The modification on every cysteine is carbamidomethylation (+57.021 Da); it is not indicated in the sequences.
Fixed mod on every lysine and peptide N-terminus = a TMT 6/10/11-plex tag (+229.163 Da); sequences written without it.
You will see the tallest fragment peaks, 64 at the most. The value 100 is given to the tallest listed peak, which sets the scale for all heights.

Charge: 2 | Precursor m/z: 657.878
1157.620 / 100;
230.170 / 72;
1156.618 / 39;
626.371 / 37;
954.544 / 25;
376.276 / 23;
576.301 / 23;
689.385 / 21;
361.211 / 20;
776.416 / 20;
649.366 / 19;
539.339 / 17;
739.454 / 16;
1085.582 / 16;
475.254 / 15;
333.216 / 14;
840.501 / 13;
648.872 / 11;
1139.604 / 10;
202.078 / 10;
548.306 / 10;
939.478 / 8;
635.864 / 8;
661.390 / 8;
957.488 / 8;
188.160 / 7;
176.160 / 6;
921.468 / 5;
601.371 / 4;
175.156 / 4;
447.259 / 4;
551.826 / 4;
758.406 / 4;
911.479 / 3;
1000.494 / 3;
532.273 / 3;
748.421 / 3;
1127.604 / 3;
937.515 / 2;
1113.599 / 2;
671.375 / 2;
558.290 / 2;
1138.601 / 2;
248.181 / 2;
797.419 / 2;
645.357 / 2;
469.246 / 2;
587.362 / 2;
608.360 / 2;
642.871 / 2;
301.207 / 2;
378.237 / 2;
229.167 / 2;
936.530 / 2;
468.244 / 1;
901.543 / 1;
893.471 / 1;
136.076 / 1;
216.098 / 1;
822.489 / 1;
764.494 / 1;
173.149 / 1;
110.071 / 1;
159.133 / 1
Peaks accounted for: 376.276 [y1], 539.339 [y2], 626.371 [y3], 739.454 [y4], 840.501 [y5], 954.544 [y6], 361.211 [b1], 475.254 [b2], 576.301 [b3], 689.385 [b4], 776.416 [b5], 939.478 [b6], 608.360 [y3-H2O], 822.489 [y5-H2O], 936.530 [y6-H2O], 937.515 [y6-NH3], 558.290 [b3-H2O], 671.375 [b4-H2O], 758.406 [b5-H2O], 921.468 [b6-H2O], 333.216 [a1], 447.259 [a2], 548.306 [a3], 661.390 [a4], 748.421 [a5], 911.479 [a6], 648.872 [p-H2O(2+)], 649.366 [p-NH3(2+)], 216.098 [int NT], 136.076 [imm(Y)], 230.170 [cleaved tag]
Leading candidate: MNTLSYK, probability 99%
Modifications: only the fixed ones
Calculated mass: 1313.7419 Da
Share of listed intensity explained: 61%
Backbone bonds with an ion: 6 of 6
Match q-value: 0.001
Neutral mass: 1313.741 Da
Residues the ladder does not order: none

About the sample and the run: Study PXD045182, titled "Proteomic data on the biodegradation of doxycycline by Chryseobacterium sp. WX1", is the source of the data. Source species: Chryseobacterium sp. P567. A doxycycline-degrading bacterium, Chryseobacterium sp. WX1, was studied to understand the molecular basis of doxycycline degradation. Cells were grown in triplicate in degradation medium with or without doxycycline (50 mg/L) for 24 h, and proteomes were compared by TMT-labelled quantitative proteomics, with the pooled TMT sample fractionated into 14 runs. Conditions of this sample: strain: WX1; material: cells; time: 24 h; medium: doxycycline degradation medium. The digesting enzyme was trypsin. Acquired on Orbitrap Exploris 480 with HCD.